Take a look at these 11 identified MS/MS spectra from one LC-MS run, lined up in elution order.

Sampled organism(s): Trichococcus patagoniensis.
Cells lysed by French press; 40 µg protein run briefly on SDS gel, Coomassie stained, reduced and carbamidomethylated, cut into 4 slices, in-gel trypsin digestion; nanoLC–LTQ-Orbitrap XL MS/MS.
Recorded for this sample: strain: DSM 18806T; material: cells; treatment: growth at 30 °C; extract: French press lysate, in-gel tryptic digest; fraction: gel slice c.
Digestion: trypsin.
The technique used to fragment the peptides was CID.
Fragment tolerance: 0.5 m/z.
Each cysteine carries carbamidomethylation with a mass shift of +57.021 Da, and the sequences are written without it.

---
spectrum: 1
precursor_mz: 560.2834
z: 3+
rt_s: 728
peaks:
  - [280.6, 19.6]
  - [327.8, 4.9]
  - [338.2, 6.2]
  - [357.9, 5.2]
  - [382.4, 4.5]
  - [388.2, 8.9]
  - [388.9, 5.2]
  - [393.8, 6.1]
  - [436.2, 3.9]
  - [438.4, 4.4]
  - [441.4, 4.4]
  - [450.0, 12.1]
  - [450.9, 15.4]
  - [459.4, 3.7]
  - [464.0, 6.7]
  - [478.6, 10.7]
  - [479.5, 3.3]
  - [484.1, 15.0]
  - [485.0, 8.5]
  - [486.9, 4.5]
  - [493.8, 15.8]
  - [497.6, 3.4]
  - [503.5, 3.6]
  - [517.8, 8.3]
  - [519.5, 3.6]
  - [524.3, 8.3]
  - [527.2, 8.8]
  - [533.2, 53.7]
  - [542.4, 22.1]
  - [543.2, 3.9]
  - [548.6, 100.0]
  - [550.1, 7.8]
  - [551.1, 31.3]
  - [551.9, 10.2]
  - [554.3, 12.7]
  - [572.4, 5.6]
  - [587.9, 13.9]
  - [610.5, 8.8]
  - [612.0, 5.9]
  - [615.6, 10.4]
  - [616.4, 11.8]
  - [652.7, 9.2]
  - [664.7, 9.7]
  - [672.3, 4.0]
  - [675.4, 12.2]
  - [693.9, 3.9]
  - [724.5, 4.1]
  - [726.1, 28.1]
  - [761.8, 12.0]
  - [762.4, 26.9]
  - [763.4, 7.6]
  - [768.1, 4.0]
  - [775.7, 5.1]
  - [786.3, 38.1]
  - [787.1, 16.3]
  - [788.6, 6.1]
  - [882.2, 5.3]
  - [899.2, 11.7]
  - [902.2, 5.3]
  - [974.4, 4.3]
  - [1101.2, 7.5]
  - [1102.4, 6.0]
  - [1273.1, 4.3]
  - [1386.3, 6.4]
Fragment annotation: 280.6 = y5++ | 338.2 = y6++ | 388.2 = y3 | 393.8 = b7-H2O++ | 438.4 = y8++ | 459.4 = b8++ | 493.8 = b9-H2O++ | 542.4 = y5-H2O | 551.1 = b10-H2O++ | 554.3 = p-H2O+++ | 587.9 = y11++ | 652.7 = y12++ | 672.3 = b6-H2O | 675.4 = y6 | 693.9 = b13-H2O++ | 726.1 = y13++ | 762.4 = y7 | 763.4 = y7 iso1 | 786.3 = b7-H2O | 787.1 = b7-H2O iso1
Suggested sequence: EVM(+15.99)EKGNLSDGDLKK (firm)

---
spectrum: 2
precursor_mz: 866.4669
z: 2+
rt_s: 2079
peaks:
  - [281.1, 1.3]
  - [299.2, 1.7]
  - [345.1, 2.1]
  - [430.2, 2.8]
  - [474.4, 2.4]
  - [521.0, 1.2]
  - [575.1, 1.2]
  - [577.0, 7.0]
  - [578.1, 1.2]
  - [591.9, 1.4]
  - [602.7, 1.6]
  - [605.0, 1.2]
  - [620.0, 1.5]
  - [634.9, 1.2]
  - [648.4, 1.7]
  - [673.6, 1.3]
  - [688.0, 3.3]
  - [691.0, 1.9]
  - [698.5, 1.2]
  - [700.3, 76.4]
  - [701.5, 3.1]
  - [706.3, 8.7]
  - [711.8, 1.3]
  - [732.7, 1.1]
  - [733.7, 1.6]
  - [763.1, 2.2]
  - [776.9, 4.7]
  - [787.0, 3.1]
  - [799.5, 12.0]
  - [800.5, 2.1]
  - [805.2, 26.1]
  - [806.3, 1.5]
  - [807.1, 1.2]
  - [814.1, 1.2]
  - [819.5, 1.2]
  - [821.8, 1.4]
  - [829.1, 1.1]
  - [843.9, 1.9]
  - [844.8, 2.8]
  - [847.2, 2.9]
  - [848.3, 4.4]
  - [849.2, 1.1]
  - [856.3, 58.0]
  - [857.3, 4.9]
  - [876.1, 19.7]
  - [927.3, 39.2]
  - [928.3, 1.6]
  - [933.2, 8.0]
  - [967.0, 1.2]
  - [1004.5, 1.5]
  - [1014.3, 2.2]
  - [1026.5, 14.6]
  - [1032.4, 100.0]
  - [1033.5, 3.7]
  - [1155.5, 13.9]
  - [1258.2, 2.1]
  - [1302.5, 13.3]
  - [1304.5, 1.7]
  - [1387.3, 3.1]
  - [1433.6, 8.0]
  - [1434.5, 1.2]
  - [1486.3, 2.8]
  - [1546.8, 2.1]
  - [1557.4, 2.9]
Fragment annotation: 345.1 = y3 | 430.2 = b4 | 577.0 = b5 | 578.1 = b5 iso1 | 688.0 = b6-H2O | 700.3 = y6 | 706.3 = b6 | 799.5 = y7 | 800.5 = y7 iso1 | 805.2 = b7 | 806.3 = b7 iso1 | 848.3 = a8 | 856.3 = y8 | 876.1 = b8 | 927.3 = y9 | 928.3 = y9 iso1 | 933.2 = b9 | 1014.3 = b10-H2O | 1026.5 = y10 | 1032.4 = b10 | 1033.5 = b10 iso1 | 1155.5 = y11 | 1302.5 = y12 | 1387.3 = b13 | 1433.6 = y13 | 1434.5 = y13 iso1 | 1546.8 = y14
Suggested sequence: GKIMFEVAGVPEEVAR (firm)

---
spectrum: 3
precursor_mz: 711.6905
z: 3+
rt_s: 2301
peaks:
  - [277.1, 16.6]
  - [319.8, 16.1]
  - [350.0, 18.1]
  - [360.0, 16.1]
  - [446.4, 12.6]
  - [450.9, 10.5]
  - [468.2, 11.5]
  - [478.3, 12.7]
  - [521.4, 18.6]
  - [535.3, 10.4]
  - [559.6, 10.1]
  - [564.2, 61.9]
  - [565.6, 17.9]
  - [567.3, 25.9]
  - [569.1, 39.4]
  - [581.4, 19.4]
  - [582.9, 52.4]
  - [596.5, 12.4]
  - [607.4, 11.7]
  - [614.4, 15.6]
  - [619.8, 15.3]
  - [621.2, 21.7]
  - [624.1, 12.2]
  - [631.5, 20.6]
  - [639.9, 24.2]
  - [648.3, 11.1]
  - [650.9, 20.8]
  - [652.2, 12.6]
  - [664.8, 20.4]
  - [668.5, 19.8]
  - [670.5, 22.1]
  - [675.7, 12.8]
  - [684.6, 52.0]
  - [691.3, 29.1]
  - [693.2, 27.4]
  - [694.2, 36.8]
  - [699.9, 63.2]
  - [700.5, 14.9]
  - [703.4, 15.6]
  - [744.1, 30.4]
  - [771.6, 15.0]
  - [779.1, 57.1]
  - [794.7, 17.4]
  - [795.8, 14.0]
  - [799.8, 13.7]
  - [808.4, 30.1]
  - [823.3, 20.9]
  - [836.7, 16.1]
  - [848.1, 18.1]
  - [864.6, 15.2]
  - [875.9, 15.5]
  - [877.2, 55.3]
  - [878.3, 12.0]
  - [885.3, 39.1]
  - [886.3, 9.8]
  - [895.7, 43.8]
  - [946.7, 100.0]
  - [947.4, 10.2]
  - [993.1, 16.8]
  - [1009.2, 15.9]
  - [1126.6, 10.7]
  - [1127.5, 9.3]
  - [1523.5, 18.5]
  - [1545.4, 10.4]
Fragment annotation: 446.4 = y4 | 564.2 = b9-H2O++ | 619.8 = y11++ | 621.2 = b10-H2O++ | 631.5 = y16+++ | 664.8 = b11-H2O++ | 670.5 = y12++ | 744.1 = y13++ | 779.1 = b13-H2O++ | 808.4 = y14++ | 946.7 = y16++
Suggested sequence: QLFEEM(+15.99)TIHNSLDLVAEK (good)

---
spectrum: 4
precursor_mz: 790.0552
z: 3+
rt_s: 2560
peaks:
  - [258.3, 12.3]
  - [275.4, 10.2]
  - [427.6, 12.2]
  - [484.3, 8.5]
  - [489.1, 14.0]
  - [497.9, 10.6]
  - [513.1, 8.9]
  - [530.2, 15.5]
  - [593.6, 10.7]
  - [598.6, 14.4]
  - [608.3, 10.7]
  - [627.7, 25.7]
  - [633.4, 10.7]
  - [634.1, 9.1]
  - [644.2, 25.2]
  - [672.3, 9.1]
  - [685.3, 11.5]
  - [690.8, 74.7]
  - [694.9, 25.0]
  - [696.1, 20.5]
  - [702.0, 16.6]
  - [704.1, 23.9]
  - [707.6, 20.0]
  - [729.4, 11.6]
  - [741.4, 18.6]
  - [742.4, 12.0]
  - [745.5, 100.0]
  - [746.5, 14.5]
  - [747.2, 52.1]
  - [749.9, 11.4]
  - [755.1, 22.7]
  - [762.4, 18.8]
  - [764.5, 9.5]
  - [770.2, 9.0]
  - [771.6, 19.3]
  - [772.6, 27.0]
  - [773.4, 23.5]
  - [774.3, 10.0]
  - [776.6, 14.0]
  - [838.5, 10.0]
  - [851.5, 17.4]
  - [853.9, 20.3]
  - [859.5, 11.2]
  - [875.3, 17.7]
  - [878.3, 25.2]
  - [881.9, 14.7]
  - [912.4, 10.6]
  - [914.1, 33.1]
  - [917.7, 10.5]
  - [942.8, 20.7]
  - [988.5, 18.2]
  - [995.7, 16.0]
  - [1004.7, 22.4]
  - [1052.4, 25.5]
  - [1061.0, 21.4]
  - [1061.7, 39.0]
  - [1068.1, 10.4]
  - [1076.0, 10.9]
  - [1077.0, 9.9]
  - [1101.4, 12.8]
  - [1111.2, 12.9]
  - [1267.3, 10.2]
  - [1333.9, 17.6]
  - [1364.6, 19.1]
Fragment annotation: 598.6 = b10++ | 634.1 = b11++ | 685.3 = y6-H2O | 690.8 = b12++ | 747.2 = b13++ | 875.3 = y8 | 988.5 = y9 | 1061.7 = b19++ | 1076.0 = y19++ | 1101.4 = y10
Suggested sequence: GCNEEDVYKTAIITANQTLLD (good)

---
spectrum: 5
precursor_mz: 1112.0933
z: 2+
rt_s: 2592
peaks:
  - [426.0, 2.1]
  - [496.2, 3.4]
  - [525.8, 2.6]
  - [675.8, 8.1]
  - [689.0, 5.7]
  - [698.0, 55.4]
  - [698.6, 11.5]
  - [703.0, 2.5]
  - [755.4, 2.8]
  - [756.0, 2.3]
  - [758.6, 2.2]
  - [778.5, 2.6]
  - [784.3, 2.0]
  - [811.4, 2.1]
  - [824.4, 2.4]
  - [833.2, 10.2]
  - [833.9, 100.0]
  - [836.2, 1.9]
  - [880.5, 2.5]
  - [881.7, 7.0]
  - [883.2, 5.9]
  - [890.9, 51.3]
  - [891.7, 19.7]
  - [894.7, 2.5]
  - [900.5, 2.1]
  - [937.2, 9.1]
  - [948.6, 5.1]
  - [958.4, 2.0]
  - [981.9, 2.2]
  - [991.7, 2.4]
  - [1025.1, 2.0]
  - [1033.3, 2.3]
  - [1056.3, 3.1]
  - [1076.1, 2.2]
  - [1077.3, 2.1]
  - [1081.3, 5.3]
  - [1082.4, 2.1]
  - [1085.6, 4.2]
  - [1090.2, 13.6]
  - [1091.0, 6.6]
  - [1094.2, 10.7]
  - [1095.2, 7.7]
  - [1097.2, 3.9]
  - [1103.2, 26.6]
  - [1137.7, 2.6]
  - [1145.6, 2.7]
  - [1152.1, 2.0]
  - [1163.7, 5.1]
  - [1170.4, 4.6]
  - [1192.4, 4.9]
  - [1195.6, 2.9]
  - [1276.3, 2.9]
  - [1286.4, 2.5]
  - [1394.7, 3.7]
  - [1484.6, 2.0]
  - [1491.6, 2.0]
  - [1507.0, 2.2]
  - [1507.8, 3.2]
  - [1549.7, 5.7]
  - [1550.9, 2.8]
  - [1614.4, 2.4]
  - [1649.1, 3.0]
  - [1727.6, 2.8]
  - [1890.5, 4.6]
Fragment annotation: 496.2 = y4 | 698.0 = y13++ | 755.4 = y14++ | 811.4 = b8-H2O | 833.9 = y16++ | 880.5 = y8 | 890.9 = y17++ | 937.2 = y9 or b18-H2O++ | 948.6 = y18++ | 1103.2 = p-H2O++ | 1163.7 = y11-NH3 | 1394.7 = y13 | 1549.7 = y15-NH3 | 1550.9 = y15-NH3 iso1
Suggested sequence: LTIDDVGDTISRGGTILYSAR (firm)

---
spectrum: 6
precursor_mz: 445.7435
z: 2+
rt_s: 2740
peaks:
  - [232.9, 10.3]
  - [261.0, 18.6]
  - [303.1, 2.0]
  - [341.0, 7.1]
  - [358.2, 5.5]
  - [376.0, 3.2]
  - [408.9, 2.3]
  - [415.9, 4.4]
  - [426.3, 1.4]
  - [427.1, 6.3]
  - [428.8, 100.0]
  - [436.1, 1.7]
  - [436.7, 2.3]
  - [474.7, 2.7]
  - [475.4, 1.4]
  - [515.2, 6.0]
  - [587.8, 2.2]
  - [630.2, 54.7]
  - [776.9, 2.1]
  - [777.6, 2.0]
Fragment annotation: 232.9 = a2 | 261.0 = b2 | 303.1 = y2 | 358.2 = b3-H2O | 376.0 = b3 | 415.9 = y3 | 436.7 = p-H2O++ | 515.2 = y4 | 630.2 = y5
Suggested sequence: LFDVLFH (firm)

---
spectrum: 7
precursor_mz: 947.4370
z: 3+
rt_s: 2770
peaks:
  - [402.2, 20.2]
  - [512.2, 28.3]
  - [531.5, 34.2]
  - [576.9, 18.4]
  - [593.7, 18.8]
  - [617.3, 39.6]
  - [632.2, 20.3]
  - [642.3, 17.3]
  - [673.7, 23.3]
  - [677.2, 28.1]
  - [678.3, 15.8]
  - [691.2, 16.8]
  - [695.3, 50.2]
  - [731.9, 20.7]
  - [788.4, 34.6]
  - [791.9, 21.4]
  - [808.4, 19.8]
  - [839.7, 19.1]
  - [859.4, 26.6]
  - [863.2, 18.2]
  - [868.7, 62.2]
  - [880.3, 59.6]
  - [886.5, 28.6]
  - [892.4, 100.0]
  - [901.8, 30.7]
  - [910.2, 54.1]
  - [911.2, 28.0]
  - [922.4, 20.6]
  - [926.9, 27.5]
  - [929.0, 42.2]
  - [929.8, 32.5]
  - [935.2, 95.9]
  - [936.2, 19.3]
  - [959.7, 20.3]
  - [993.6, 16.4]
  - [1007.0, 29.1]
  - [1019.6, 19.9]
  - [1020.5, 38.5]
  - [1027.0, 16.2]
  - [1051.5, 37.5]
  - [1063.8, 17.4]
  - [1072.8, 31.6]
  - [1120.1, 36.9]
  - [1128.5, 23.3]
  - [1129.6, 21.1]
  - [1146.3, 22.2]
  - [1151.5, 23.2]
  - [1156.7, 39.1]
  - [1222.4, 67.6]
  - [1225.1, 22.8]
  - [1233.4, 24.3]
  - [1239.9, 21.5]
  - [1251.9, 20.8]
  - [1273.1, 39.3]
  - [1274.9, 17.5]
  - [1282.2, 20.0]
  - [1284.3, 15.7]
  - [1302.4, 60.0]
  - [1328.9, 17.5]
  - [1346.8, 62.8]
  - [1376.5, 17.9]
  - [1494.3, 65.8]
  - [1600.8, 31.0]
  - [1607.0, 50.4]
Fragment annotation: 617.3 = b11++ | 673.7 = b12++ | 788.4 = b14++ | 922.4 = y8 | 959.7 = b17++ | 1072.8 = b19-H2O++ | 1120.1 = b10 | 1146.3 = b20++ | 1233.4 = b11 | 1239.9 = y22++ | 1251.9 = b22-H2O++ | 1302.4 = b23-H2O++ | 1346.8 = b24++ | 1494.3 = y13
Suggested sequence: EMTDSGKIEELIQTNTQLMEDNTAE (good)

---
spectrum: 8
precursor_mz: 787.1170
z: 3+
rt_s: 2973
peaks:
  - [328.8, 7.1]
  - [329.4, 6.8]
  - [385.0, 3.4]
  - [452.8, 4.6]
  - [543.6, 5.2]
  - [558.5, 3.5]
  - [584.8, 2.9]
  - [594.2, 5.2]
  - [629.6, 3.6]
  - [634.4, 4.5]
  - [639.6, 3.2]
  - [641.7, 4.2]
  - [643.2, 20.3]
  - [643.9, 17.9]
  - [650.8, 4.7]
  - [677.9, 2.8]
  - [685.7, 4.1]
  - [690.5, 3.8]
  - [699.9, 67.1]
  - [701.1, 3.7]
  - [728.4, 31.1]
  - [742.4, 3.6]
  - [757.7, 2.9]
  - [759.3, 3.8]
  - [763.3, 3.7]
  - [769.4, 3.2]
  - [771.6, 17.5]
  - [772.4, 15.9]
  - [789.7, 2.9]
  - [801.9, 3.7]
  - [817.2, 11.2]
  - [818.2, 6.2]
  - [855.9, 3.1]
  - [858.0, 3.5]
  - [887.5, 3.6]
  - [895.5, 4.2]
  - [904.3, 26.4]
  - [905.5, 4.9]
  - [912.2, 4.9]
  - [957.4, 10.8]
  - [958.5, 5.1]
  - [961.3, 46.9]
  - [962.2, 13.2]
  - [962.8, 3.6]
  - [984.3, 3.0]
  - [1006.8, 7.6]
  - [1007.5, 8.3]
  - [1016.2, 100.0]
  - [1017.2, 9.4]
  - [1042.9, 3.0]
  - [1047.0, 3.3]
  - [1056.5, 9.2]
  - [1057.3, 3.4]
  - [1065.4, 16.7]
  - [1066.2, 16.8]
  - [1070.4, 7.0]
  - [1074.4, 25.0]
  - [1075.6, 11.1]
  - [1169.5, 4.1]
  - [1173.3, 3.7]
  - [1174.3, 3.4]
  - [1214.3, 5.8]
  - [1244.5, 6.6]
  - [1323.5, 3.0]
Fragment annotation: 643.2 = b12++ | 699.9 = b13++ | 728.4 = b14++ | 759.3 = b7 | 771.6 = b15++ | 817.2 = y7 | 818.2 = y7 iso1 | 855.9 = b17++ | 904.3 = y8 | 905.5 = y8 iso1 | 961.3 = y9 | 962.2 = y9 iso1 | 1007.5 = y19-NH3++ or y19-H2O++ | 1016.2 = y19++ | 1056.5 = y20-H2O++ or y10-H2O | 1065.4 = y20++ | 1074.4 = y10 | 1244.5 = y12
Suggested sequence: TKVPAFDKVEAVIGSPALFLEK (firm)

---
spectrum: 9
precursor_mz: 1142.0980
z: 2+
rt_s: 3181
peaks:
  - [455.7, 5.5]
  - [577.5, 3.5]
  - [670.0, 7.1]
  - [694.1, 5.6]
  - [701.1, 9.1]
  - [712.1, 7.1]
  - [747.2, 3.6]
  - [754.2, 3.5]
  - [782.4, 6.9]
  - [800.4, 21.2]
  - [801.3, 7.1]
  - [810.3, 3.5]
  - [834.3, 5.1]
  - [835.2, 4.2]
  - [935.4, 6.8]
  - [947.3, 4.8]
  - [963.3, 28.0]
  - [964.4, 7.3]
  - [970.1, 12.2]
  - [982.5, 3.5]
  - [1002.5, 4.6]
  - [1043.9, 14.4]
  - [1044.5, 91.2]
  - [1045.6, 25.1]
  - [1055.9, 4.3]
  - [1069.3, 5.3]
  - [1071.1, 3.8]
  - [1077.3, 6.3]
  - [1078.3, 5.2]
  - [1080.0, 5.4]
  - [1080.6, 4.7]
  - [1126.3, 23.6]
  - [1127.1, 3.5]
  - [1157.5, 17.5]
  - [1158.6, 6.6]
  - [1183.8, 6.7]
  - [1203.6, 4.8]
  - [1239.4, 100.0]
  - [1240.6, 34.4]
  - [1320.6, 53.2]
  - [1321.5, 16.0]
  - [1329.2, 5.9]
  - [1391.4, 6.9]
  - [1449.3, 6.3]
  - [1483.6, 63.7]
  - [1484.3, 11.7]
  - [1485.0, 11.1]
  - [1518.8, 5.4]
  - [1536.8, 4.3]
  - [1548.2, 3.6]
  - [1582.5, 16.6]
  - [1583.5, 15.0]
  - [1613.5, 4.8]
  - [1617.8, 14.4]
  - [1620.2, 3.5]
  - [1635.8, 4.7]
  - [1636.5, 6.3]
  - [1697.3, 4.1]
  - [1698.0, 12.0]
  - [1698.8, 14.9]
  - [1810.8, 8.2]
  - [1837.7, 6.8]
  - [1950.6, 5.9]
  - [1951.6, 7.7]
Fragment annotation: 701.1 = b7 | 747.2 = y6 | 800.4 = b8 | 801.3 = b8 iso1 | 834.3 = y7 | 935.4 = a9 | 947.3 = y8 | 963.3 = b9 | 964.4 = b9 iso1 | 970.1 = y16++ | 1044.5 = y9 | 1045.6 = y9 iso1 | 1126.3 = b10 | 1157.5 = y10 | 1158.6 = y10 iso1 | 1239.4 = b11 | 1240.6 = b11 iso1 | 1320.6 = y11 | 1321.5 = y11 iso1 | 1483.6 = y12 | 1536.8 = b14 | 1617.8 = b15-H2O | 1635.8 = b15 | 1810.8 = y15 | 1837.7 = b17
Suggested sequence: GASEKLDVYYLPLSVSDIWK (firm)

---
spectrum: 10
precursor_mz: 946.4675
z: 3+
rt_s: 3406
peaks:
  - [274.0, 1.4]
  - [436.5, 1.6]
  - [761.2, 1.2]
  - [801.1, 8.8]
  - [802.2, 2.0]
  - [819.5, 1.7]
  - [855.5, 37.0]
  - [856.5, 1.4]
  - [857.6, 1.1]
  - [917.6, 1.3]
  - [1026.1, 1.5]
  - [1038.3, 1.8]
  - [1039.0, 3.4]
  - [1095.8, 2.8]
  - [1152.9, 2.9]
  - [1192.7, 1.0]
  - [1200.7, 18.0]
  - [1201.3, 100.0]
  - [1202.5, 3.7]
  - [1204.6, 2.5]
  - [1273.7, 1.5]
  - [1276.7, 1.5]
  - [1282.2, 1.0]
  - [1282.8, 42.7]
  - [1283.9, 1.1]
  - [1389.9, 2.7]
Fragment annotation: 801.1 = y21+++ | 855.5 = y22+++ | 1039.0 = y18++ | 1152.9 = y20++ | 1201.3 = y21++ | 1282.8 = y22++ or b22++ | 1389.9 = y12
Suggested sequence: SWYPIDSIDEEILSSIDEDEVKVR (good)

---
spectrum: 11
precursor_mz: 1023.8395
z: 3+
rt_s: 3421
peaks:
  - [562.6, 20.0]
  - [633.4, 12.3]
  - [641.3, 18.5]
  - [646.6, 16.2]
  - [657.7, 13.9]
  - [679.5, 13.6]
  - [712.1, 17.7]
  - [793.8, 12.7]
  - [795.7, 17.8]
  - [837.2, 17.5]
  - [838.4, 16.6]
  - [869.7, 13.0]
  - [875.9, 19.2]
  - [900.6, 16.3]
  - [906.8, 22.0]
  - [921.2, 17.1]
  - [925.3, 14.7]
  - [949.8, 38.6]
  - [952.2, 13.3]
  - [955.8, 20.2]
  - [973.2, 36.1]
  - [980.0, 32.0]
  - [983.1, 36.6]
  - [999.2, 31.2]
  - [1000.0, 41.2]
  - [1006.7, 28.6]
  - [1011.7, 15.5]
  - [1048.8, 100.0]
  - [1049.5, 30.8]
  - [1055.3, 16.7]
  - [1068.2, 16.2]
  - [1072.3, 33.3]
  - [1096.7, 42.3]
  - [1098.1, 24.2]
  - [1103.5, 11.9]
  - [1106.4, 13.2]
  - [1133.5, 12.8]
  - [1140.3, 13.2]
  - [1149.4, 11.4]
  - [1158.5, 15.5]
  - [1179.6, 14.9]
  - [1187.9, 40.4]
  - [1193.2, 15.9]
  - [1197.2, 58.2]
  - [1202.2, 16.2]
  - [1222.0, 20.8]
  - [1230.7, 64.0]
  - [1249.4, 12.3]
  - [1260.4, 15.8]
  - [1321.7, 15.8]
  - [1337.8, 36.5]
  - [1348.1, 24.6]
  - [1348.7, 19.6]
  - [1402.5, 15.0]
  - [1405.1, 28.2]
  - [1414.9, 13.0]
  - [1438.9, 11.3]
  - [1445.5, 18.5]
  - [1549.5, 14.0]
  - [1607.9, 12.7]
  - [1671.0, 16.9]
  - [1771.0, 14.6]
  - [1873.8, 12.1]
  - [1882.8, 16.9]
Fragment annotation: 925.3 = y16++ | 949.8 = b17++ | 973.2 = y8 | 999.2 = b18++ | 1048.8 = b19++ | 1072.3 = y9 | 1106.4 = b20++ | 1149.4 = b21++ | 1197.2 = y21++ | 1222.0 = b22-H2O++ | 1230.7 = b22++ | 1348.1 = b24++ | 1405.1 = b25++ | 1445.5 = y12-NH3 or b13-H2O
Suggested sequence: ITSFIDPFADIQDSGYQVVNSYYALSR (good)